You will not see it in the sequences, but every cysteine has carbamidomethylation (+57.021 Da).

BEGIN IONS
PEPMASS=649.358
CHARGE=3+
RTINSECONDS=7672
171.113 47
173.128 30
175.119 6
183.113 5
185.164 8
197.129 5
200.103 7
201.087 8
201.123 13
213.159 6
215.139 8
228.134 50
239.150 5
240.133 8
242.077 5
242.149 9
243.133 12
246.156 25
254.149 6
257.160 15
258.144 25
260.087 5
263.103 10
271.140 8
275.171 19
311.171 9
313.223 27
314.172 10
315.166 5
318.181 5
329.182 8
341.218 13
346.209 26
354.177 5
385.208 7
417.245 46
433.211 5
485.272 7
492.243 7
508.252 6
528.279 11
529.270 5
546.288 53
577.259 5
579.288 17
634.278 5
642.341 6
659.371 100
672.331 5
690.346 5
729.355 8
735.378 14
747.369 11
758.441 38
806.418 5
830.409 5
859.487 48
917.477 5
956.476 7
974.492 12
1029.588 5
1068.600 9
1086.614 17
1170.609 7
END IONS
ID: AVGIFDSGLGGLTVLEAAQK (0.99)
PTMs: none
Elemental formula: C87H144N22O28
Calculated mass: 1945.0520 Da
Matched intensity: 84%
Cleavages seen: 15 of 19
Protein: Glutamate racemase (murI, Q5LS93)
Protein positions: 2-21
Measured neutral mass: 1945.052 Da
Order not fixed by the main ion series: A1-V2, F5-S7, Q19-K20
Fragment assignments:
mz,ion
659.371,y6
546.288,y5
228.134,b3
859.487,y8
171.113,b2
417.245,y4
758.441,y7
173.128,internal-TV-CO
313.223,a4
346.209,y3
258.144,y2-NH3
275.171,y2
1086.614,y11
257.160,y2-H2O
341.218,b4
201.123,internal-TV
243.133,internal-LE
974.492,b11
747.369,b8
528.279,y5-H2O
314.172,internal-LEA
263.103,internal-FD
1068.600,y11-H2O
271.140,internal-AAQ
729.355,b8-H2O
215.139,internal-LT
185.164,internal-VL-CO
329.182,y3-NH3
201.087,internal-EA
956.476,b11-H2O
385.208,internal-LEAA
200.103,internal-AQ
1170.609,b13-H2O
213.159,internal-VL
642.341,y6-NH3
242.077,internal-DSG-H2O
690.346,b7
672.331,b7-H2O
197.129,internal-LT-H2O
1029.588,y10
315.166,internal-SGLG
433.211,internal-GIFD
917.477,b10
260.087,internal-DSG
183.113,internal-TV-H2O
318.181,internal-GIF
Another precursor seems to contribute: LQFDMSAETDAGVAFDAR/3 at m/z 648.63, with y1 175.119, b2 242.149, y2 246.156, y4 508.252, y5 579.288, y7 735.378, y8 806.418

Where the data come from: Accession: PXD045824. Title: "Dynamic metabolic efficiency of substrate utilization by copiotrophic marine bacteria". The study's record names Alteromonas macleodii and Ruegeria pomeroyi DSS-3. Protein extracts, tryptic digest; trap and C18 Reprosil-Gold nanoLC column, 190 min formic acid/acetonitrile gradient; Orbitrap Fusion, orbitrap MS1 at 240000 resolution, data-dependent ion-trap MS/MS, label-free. Recorded for this sample: strain: DSS-3; material: cells; medium: acetate. Enzyme used for proteolysis: trypsin. Spectra were acquired on Orbitrap Fusion.